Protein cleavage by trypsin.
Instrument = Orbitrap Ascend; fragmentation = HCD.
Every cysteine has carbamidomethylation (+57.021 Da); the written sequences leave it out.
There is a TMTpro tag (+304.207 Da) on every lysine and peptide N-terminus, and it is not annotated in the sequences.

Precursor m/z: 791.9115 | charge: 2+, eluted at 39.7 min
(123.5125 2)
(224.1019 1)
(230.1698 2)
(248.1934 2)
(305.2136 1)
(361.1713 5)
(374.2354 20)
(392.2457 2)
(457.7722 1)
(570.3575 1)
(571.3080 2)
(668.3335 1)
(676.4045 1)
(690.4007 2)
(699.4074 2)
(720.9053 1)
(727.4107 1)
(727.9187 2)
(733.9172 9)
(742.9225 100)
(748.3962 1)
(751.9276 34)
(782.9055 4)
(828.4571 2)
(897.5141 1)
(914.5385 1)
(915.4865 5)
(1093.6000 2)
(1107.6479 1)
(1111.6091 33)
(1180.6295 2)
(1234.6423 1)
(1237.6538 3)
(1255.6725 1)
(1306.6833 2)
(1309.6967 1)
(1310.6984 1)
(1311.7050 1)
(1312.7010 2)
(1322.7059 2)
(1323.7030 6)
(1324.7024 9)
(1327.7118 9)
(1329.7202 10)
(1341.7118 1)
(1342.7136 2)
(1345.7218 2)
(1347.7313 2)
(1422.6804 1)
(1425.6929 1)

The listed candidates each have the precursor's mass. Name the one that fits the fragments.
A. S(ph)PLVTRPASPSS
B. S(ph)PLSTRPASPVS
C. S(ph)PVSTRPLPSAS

C.

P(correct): 99%
Identified fragments: parent-H3PO4++ = 742.9225; y11 = 1111.6091; y9 = 915.4865; y4 = 361.1713; parent-H2O++ = 782.9055; y8 = 828.4571; b11-H3PO4++ = 690.4007; y11-H2O = 1093.6000; y6 = 571.3080; b3 = 668.3335; b6-H3PO4++ = 457.7722; b3-H3PO4 = 570.3575; cleaved tag = 305.2136; b6-H3PO4 = 914.5385; y7 = 727.4107